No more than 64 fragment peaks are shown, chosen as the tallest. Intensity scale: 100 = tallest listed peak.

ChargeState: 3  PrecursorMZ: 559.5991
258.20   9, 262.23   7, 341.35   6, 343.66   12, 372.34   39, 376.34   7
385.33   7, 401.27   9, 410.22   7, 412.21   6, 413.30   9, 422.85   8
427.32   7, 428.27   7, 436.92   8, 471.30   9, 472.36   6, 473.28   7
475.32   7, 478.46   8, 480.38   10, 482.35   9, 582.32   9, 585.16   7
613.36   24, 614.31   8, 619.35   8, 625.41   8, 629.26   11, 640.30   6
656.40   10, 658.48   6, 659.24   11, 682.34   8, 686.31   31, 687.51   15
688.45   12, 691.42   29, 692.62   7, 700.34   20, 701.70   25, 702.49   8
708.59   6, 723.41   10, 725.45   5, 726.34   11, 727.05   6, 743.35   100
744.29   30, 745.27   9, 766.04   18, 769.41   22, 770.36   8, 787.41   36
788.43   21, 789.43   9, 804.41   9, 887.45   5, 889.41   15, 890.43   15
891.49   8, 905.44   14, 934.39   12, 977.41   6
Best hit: ERDVLSSFGGGC(cam)HQK, 99%
Modified residues: carbamidomethylation on C12 | Molecular formula: C69H109N23O24S | Calculated mass: 1675.7737 Da | Mass error: +1.1 ppm | Share of listed intensity explained: 58% | Cleavages seen: 10 of 14 | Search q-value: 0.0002 | Source protein: Hydroxymethylbilane synthase (hemC, Q6MHU0) | Order not shown by the fragments: E1-D3, V4-L5, G11-C12
Identified fragments:
258.20   9 "a2 or y2-NH3", 262.23   7 "?", 341.35   6 "?", 343.66   12 "y6^2", 372.34   39 "y7^2", 376.34   7 "?"
385.33   7 "b7-H2O^2", 401.27   9 "b3", 410.22   7 "?", 412.21   6 "y3", 413.30   9 "?", 422.85   8 "?"
427.32   7 "?", 428.27   7 "?", 436.92   8 "?", 471.30   9 "?", 472.36   6 "?", 473.28   7 "?"
475.32   7 "?", 478.46   8 "?", 480.38   10 "y9-H2O^2", 482.35   9 "?", 582.32   9 "?", 585.16   7 "?"
613.36   24 "b5", 614.31   8 "b5 M+1", 619.35   8 "?", 625.41   8 "?", 629.26   11 "y5", 640.30   6 "?"
656.40   10 "?", 658.48   6 "?", 659.24   11 "?", 682.34   8 "b6-H2O", 686.31   31 "y6", 687.51   15 "y6 M+1"
688.45   12 "?", 691.42   29 "?", 692.62   7 "?", 700.34   20 "b6", 701.70   25 "b13^2", 702.49   8 "?"
708.59   6 "?", 723.41   10 "?", 725.45   5 "?", 726.34   11 "y7-NH3", 727.05   6 "?", 743.35   100 "y7"
744.29   30 "y7 M+1", 745.27   9 "?", 766.04   18 "b14^2", 769.41   22 "b7-H2O", 770.36   8 "?", 787.41   36 "b7"
788.43   21 "b7 M+1", 789.43   9 "?", 804.41   9 "?", 887.45   5 "?", 889.41   15 "?", 890.43   15 "?"
891.49   8 "?", 905.44   14 "?", 934.39   12 "b8", 977.41   6 "y9"

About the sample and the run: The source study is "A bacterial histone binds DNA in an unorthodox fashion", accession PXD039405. The sample: organism: Bdellovibrio bacteriovorus; material: cells; extract: sucrose gradient top fraction (soluble cytosolic proteins); method: LTQ Orbitrap Velos, CID, 120 min stepped gradient. Protein digestion was performed with trypsin. The fragments were produced by CID. Fragment m/z values are accurate only to about 0.5.